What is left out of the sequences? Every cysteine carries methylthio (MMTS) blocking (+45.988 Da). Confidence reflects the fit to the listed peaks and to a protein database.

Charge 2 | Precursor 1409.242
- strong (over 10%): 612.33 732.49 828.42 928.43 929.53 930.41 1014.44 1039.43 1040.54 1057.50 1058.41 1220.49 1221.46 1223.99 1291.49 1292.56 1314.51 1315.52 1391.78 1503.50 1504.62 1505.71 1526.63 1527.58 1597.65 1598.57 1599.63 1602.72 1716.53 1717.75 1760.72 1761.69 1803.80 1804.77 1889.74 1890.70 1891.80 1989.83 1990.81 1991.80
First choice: ALADKITDWSNVVLAYEPVWAIGTGK [90%]
Bonds covered: 12 of 25
From protein: Triosephosphate isomerase (BEMITA_LOCUS9604, A0A7S5HG25)
Location: 148-173
Species: Bemisia tabaci
Observed mass: 2816.469 Da
Stretches of unproven order: A1-D4, K5-I6, T7-D8, V13-L14, P18-V19, W20-K26
Ion assignments:
  732.49 y7
  928.43 y9
  1057.50 y10
  1220.49 y11
  1291.49 y12
  1503.50 y14
  1602.72 y15
  1716.53 y16
  1803.80 y17
  1989.83 y18
  1223.99 y22^2
  612.33 b6
  828.42 b8
  1014.44 b9
  1314.51 b12
  1526.63 b14
  1597.65 b15
  1760.72 b16
  1889.74 b17
  1039.43 y10-18
  929.53 y9 13C
  1040.54 y10-18 13C
  1058.41 y10 13C
  1221.46 y11 13C
  1292.56 y12 13C
  1315.52 b12 13C
  1504.62 y14 13C
  1527.58 b14 13C
  1598.57 b15 13C
  1761.69 b16 13C
  1804.77 y17 13C
  1890.70 b17 13C
  1990.81 y18 13C

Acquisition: Sampled organism(s): Bemisia tabaci. Sample conditions: material: whole adult insects; medium: cotton seedlings. The peptides come from proteins digested with trypsin. The experiment used LTQ Orbitrap Velos as its mass spectrometer. Low-resolution MS/MS; allow 0.5 m/z on fragment masses.